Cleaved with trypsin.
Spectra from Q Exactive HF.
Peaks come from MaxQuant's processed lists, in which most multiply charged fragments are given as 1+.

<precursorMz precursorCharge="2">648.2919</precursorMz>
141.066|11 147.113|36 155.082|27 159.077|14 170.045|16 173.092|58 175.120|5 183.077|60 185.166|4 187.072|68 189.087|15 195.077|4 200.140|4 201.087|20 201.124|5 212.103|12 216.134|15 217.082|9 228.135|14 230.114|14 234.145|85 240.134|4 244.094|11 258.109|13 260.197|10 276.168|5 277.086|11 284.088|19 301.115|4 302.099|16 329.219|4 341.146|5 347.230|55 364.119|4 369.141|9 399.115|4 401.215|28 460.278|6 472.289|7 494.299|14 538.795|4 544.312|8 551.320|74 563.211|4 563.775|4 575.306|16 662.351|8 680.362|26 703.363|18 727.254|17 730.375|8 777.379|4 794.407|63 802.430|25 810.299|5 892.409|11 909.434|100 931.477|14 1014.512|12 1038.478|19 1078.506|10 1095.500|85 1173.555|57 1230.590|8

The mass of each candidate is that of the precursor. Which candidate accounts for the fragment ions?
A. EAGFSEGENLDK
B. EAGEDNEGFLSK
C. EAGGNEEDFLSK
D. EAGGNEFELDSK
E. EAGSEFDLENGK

Option B. Matching b and y ions: 5 for A, 12 for B, 8 for C, 6 for D and 5 for E.

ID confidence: 99%
Interpreted peaks:
  147.113 y1
  159.077 internal GE-CO
  173.092 a2
  183.077 b2-H2O
  187.072 internal GE
  201.087 b2
  201.124 internal LS
  216.134 y2-H2O
  230.114 a3
  234.145 y2
  244.094 internal NE
  258.109 b3
  284.088 internal GED-H2O
  301.115 internal NEG
  302.099 internal GED
  329.219 y3-H2O
  347.230 y3
  369.141 b4-H2O
  494.299 y4
  551.320 y5
  662.351 y6-H2O
  680.362 y6
  727.254 b7-H2O
  777.379 y7-NH3
  794.407 y7
  892.409 y8-NH3
  909.434 y8
  1038.478 y9
  1095.500 y10